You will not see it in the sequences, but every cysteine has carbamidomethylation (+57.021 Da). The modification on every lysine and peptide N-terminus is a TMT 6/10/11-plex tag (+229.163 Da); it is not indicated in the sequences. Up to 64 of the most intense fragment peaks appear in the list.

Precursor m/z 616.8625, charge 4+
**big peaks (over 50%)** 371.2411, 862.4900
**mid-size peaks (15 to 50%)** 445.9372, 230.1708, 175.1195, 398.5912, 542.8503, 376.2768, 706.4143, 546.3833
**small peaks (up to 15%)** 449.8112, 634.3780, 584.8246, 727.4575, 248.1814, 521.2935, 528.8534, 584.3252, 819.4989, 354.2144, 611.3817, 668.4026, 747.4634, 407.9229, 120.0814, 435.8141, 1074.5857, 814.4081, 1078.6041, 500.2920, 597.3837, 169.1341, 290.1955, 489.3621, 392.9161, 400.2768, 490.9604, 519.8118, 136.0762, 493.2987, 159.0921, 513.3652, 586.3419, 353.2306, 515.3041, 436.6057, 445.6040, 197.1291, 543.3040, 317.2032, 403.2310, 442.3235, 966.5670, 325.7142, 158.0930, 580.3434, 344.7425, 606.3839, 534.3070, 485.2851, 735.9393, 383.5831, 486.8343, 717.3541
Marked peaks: y1+ +K 376.28; y2+ +L 489.36; y3+ +G 546.38; y4+ +C 706.41; y5+ +L 819.50; y6+ +F 966.57; y13++++ 534.31; b2++ +TK 344.74; b4++ +PL 449.81; b5++ +W 542.85; b6++ +H 611.38; b6+++ 407.92; b7++ +N 668.40; b7+++ 445.94; b8+++ +Y 500.29; imm F 120.08; imm Y 136.08; imm W 159.09; whole tag 230.17
Proposed peptide: TKPLWHNYFLCGLK
How sure: 0.90
Molecular formula: C109[13C]12H185N24[15N]3O25S
Mass error: +5.7 ppm
Matched intensity: 33%
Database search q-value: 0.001
Taxon: Homo sapiens
Observed mass: 2463.421 Da
Order not shown by the fragments: P3-L4

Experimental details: Sample: Homo sapiens. Experimental condition: material: lung tissue; clinical group: never-smoker lung adenocarcinoma without EGFR or ALK alteration; extract: tryptic peptides, high-pH reversed-phase fraction, global proteome; fraction: 11. Enzymatic digestion was performed using trypsin. The measurements used Q Exactive as the mass spectrometer and HCD for fragmentation.